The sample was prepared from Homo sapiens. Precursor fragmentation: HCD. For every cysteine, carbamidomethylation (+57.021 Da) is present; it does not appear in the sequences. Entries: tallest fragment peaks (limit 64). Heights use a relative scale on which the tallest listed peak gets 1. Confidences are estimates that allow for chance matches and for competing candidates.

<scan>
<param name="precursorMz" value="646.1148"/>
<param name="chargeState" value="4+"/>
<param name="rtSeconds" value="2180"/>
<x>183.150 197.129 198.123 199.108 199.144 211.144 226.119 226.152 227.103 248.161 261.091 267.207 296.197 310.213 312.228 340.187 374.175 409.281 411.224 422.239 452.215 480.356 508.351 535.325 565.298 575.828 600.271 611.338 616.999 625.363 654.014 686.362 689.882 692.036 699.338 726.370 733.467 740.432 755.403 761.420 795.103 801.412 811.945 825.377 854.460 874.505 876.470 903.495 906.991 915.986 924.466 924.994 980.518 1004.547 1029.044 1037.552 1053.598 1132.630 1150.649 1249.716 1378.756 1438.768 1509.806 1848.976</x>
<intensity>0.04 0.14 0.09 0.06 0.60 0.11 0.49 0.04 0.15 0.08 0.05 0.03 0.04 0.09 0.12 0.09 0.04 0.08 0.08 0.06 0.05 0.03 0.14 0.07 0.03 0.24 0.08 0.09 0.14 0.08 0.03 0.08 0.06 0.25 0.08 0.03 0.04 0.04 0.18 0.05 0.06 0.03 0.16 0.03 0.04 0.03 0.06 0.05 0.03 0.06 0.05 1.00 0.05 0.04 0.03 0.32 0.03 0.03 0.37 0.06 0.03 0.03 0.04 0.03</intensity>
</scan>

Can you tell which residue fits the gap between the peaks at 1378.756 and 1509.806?
Peak-to-peak difference 131.050; matches methionine (M), residue mass 131.040.

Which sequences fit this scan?
1. VVLPVPQPEIMEVPKAKDTVYTK (0.99)

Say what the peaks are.
183.150 -> int LP-CO, 197.129 -> int PV, 198.123 -> int PQ-CO, 199.108 -> int PE-CO, 199.144 -> b2, 211.144 -> int LP, 226.119 -> int PQ, 227.103 -> int PE, 248.161 -> y2, 261.091 -> int ME, 310.213 -> int VLP, 312.228 -> b3, 340.187 -> int PEI, 374.175 -> int EIM, 409.281 -> b4, 411.224 -> y3, 422.239 -> int PVPQ, 452.215 -> int PQPE, 480.356 -> a5, 508.351 -> b5, 565.298 -> int PQPEI, 575.828 -> y10++, 600.271 -> int PEIME, 611.338 -> y5, 616.999 -> y16+++, 625.363 -> y11++, 689.882 -> y12++, 692.036 -> y18+++, 699.338 -> int PEIMEV, 726.370 -> y6, 733.467 -> b7, 755.403 -> y13++, 795.103 -> y21+++, 811.945 -> y14++, 854.460 -> y7, 876.470 -> y15++, 915.986 -> y16-H2O++, 924.994 -> y16++, 980.518 -> y17-NH3++, 1029.044 -> y18-NH3++, 1037.552 -> y18++, 1053.598 -> y9, 1132.630 -> y10-H2O, 1150.649 -> y10, 1249.716 -> y11, 1378.756 -> y12, 1509.806 -> y13, 1848.976 -> y16

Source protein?
Beta-casein (CSN2, P05814), residues 89 to 111.

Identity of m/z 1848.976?
m/z: 1848.976 | Ion: y16 | Description: the last 16 residues (PEIMEVPKAKDTVYTK), charge 1+

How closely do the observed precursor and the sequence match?
Taking 646.1132 as the calculated m/z, the error equals +2.5 ppm.